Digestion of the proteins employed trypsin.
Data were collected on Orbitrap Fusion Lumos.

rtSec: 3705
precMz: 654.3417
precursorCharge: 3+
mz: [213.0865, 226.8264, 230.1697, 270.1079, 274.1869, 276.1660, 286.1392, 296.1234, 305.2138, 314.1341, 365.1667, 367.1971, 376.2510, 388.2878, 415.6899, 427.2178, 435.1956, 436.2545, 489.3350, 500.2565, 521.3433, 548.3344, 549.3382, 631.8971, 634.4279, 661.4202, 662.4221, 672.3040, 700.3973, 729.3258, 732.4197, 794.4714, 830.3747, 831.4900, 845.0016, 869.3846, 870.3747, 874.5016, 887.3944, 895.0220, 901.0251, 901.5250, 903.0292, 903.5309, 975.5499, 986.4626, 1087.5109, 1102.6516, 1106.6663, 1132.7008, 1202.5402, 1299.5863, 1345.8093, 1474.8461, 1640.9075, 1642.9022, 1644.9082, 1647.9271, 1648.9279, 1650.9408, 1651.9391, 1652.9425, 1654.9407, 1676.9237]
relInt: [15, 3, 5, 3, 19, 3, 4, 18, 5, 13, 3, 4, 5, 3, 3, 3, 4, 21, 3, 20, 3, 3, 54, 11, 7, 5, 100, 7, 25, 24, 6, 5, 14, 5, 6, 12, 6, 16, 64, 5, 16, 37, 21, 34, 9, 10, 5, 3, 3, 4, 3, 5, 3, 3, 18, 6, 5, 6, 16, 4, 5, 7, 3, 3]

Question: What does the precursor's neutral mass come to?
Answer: M = (m/z − 1.00728) × 3 = 1960.003 Da.

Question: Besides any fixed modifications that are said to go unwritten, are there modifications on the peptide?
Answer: Yes, modified as follows: a TMTpro tag on the N-terminus.

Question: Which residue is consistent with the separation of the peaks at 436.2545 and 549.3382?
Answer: Spacing 113.0837 -> leucine or isoleucine (L/I), residue mass 113.0841.

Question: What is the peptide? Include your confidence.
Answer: [TMTpro]-MLLPDTVGTGGDSHTR
Confidence in the match: 99%

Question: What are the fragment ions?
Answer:
  276.1660 y2
  500.2565 y4
  672.3040 y6
  729.3258 y7
  365.1667 y7²⁺
  830.3747 y8
  415.6899 y8²⁺
  887.3944 y9
  986.4626 y10
  1087.5109 y11
  1202.5402 y12
  1299.5863 y13
  436.2545 b1
  549.3382 b2
  662.4221 b3
  874.5016 b5
  975.5499 b6
  869.3846 y9-H2O
  870.3747 y9-NH3
  435.1956 y9-H2O²⁺
  521.3433 a2
  634.4279 a3
  213.0865 internal PD
  296.1234 internal PDT-H2O
  314.1341 internal PDT
  427.2178 internal LPDT
  305.2138 whole tag
Probably mixed in: [TMTpro]-ALENVK[TMTpro]PSIEVR (3+), giving y2 274.1869, b2 489.3350, y6 700.3973, b4 732.4197, b5 831.4900, y7 1132.7008, y9 1345.8093, y10 1474.8461